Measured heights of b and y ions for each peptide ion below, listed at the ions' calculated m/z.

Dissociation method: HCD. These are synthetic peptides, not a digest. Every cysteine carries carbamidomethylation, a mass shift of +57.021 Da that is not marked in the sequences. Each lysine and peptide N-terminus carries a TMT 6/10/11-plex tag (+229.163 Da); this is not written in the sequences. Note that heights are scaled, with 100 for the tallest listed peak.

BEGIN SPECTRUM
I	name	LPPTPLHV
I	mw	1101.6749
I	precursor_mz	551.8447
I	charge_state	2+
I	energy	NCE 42
m/z	rel_int	Ion
255.145	97	y2
343.254	100	b1
368.229	4	y3
440.307	19	b2
465.282	9	y4
638.407	45	b4
663.382	1	y6
760.435	8	y7
848.544	13	b6
END SPECTRUM

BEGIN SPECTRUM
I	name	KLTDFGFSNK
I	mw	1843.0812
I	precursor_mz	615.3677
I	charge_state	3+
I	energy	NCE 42
m/z	rel_int	Ion
294.218	18	b1²⁺
350.760	7	b2²⁺
376.276	24	y1
401.284	9	b3²⁺
458.797	100	b4²⁺
490.319	18	y2
532.331	9	b5²⁺
560.842	27	b6²⁺
577.351	30	y3
587.428	11	b1
634.376	6	b7²⁺
677.892	3	b8²⁺
700.512	4	b2
724.419	8	y4
734.914	2	b9²⁺
781.441	17	y5
916.587	18	b4
928.509	19	y6
1043.536	6	y7
1063.655	3	b5
1120.677	6	b6
1144.584	4	y8
1257.668	5	y9
1267.745	2	b7
END SPECTRUM

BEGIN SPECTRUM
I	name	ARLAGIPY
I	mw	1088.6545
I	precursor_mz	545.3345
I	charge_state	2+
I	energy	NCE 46
m/z	rel_int	Ion
182.081	6	y1
279.134	100	y2
301.207	15	b1
321.218	8	b4²⁺
349.729	49	b5²⁺
406.271	2	b6²⁺
454.798	1	b7²⁺
457.308	22	b2
570.393	6	b3
641.430	16	b4
698.451	85	b5
789.462	1	y7
811.535	5	b6
END SPECTRUM